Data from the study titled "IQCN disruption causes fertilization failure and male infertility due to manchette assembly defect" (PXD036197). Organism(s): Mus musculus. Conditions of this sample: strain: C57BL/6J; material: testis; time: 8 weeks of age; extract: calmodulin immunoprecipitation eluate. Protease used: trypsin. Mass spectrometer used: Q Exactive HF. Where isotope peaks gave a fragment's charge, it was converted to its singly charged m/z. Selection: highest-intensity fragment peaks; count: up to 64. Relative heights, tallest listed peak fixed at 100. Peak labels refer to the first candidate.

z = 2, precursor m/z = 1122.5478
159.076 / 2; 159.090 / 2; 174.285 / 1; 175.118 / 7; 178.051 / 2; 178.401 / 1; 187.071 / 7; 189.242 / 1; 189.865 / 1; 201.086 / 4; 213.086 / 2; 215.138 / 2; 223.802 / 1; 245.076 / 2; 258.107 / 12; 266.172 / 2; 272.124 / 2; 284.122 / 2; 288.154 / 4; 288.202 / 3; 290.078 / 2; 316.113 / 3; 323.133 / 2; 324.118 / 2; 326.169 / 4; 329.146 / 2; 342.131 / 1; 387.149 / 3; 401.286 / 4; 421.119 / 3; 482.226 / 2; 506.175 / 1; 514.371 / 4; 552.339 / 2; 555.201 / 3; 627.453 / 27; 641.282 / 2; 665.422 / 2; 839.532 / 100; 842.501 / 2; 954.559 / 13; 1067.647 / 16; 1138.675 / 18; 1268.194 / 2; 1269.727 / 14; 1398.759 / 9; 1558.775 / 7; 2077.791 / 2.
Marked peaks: y1 = 175.118; y2 = 288.202; y3 = 401.286; y4 = 514.371; y5 = 627.453; y7 = 839.532; y8 = 954.559; y9 = 1067.647; y10 = 1138.675; y11 = 1269.727; y12 = 1398.759; y13 = 1558.775; b2 = 187.071; b3 = 258.107; b4 = 329.146; b6-H2O = 555.201; a2 = 159.076; int. EA = 201.086; int. DP = 213.086; int. ED = 245.076; int. EAA = 272.124; int. C(cam)E = 290.078; int. AED = 316.113; int. LDP = 326.169; int. AAED = 387.149; int. C(cam)EM = 421.119; int. PDLLL = 552.339; int. PDLLLL = 665.422
Possible sequences:
- GEAAEDLC(cam)EMALDPDLLLLR (99%)
Chemical formula: C95H158N24O34S2 | Mass error: -0.1 ppm | Explained intensity: 89% | Cleavages seen: 15 of 19 | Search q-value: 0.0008 | Measured neutral mass: 2243.081 Da | Stretches of unproven order: G1-E2, E5-L7, P14-D15